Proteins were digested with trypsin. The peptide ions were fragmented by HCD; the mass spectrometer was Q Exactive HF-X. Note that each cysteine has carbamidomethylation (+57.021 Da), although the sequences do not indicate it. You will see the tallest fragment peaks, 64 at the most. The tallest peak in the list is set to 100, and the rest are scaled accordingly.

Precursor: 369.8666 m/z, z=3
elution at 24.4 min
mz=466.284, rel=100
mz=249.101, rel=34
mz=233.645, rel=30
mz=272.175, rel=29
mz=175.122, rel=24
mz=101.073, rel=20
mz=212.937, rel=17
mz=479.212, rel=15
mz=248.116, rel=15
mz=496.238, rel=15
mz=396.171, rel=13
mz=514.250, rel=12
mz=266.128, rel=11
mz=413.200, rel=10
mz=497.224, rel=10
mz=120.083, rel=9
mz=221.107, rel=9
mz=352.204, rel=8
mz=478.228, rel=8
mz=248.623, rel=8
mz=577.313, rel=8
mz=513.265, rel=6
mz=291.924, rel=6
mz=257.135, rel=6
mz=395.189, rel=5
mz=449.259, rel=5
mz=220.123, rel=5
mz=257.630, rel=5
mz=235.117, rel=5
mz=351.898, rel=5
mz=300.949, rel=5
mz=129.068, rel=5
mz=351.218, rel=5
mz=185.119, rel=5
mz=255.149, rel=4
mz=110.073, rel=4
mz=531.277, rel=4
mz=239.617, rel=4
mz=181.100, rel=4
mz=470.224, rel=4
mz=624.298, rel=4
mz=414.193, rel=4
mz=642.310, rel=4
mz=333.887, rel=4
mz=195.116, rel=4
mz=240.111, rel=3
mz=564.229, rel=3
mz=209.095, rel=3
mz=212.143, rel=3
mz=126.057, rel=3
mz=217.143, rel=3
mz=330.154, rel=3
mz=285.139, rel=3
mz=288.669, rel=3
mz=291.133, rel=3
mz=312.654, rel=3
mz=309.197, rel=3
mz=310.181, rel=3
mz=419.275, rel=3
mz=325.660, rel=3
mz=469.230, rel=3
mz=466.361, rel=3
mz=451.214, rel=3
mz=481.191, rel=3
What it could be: {"QHFTQPPPR": "99%"}
Mods: none
Monoisotopic mass: 1106.5621 Da
Error: +14.3 ppm
Cleavages seen: 7 of 8
Species: Brochothrix thermosphacta
Neutral mass: 1106.578 Da
Residues the ladder does not order: Q1-H2
Interpreted peaks: {"101.073": "a1", "110.073": "imm H", "120.083": "imm F", "175.122": "y1", "185.119": "y3 2+", "195.116": "int PP", "233.645": "y4 2+", "248.116": "b2-H2O", "248.623": "b4-H2O 2+", "249.101": "b2-NH3", "255.149": "y2-NH3", "257.630": "b4 2+", "266.128": "b2", "272.175": "y2", "285.139": "int HF", "312.654": "b5-H2O 2+", "351.218": "y3-H2O", "352.204": "y3-NH3", "395.189": "b3-H2O", "396.171": "b3-NH3", "413.200": "b3", "449.259": "y4-NH3", "466.284": "y4", "496.238": "b4-H2O", "497.224": "b4-NH3", "514.250": "b4", "577.313": "y5-NH3", "624.298": "b5-H2O", "642.310": "b5"}